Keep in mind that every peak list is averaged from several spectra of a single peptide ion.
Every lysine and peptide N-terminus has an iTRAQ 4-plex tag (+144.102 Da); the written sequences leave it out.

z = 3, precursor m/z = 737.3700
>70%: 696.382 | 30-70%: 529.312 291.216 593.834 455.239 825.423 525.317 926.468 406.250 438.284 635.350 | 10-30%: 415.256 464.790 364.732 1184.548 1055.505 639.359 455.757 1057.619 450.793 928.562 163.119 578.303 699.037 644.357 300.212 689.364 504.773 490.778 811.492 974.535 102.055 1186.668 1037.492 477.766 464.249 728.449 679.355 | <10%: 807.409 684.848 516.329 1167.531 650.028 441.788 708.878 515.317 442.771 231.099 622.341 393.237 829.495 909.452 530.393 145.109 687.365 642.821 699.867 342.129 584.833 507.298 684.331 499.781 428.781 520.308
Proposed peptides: {"KLS[+79.9663]ETVEETEGNSFK": "very strong"}
PTMs: phosphorylation on S3
Chemical formula: C84[13C]9H153N21[15N]3O35P
Monoisotopic mass: 2209.0881 Da
Explained intensity: 73%
Bonds covered: 11 of 14
Species: Mus musculus
Peaks accounted for: 102.055 [immonium E]; 145.109 [tag ion]; 231.099 [internal ET]; 291.216 [y1+]; 300.212 [b3-H3PO4++]; 364.732 [b4-H3PO4++]; 415.256 [b5-H3PO4++]; 438.284 [y2+]; 455.239 [b5-H2O++]; 464.249 [b5++]; 464.790 [b6-H3PO4++]; 504.773 [b6-H2O++]; 507.298 [y3-H2O+]; 525.317 [y3+]; 529.312 [b7-H3PO4++]; 530.393 [b2+]; 578.303 [b7++]; 593.834 [b8-H3PO4++]; 622.341 [y4-NH3+]; 639.359 [y4+]; 642.821 [b8++]; 644.357 [b9-H3PO4++]; 684.331 [b9-H2O++]; 696.382 [y5+]; 708.878 [b10-H3PO4++]; 728.449 [b4-H3PO4+]; 807.409 [y6-H2O+]; 825.423 [y6+]; 829.495 [b5-H3PO4+]; 926.468 [y7+]; 928.562 [b6-H3PO4+]; 1037.492 [y8-H2O+]; 1055.505 [y8+]; 1057.619 [b7-H3PO4+]; 1167.531 [y9-NH3+]; 1184.548 [y9+]; 1186.668 [b8-H3PO4+]

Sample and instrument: Species: Mus musculus. How were the ions fragmented? By HCD.